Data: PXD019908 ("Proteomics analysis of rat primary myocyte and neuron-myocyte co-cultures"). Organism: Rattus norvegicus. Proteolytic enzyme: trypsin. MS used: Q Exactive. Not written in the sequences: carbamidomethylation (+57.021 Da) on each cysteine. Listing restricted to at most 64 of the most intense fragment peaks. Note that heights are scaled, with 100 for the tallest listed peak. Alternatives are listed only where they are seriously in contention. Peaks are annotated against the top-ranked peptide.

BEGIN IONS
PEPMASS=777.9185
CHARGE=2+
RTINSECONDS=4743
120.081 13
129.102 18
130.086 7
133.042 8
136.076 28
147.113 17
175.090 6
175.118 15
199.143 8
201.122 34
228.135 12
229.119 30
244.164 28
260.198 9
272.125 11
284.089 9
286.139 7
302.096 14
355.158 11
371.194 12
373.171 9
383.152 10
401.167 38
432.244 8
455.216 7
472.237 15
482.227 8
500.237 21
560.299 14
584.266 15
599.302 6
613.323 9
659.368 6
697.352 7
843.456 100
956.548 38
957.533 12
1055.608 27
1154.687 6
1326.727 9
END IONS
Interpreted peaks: 147.113 -> y_1, 260.198 -> y_2, 432.244 -> y_4, 560.299 -> y_5, 659.368 -> y_6, 843.456 -> y_8, 956.548 -> y_9, 1055.608 -> y_10, 1154.687 -> y_11, 1326.727 -> y_13, 229.119 -> b_2, 286.139 -> b_3, 401.167 -> b_4, 500.237 -> b_5, 599.302 -> b_6, 129.102 -> y_1-H2O, 130.086 -> y_1-NH3, 383.152 -> b_4-H2O, 482.227 -> b_5-H2O, 201.122 -> a_2, 373.171 -> a_4, 472.237 -> a_5, 199.143 -> int(VV), 228.135 -> int(VQ), 272.125 -> int(GDV), 284.089 -> int(EGD-H2O), 302.096 -> int(EGD), 371.194 -> int(GDVV), 584.266 -> int(PSVQGD)
Peptide: VEGDVVLPSVQGDLK (confidence 99%)
Intensity explained: 78%
Bonds covered: 11 of 14
Observed mass: 1553.822 Da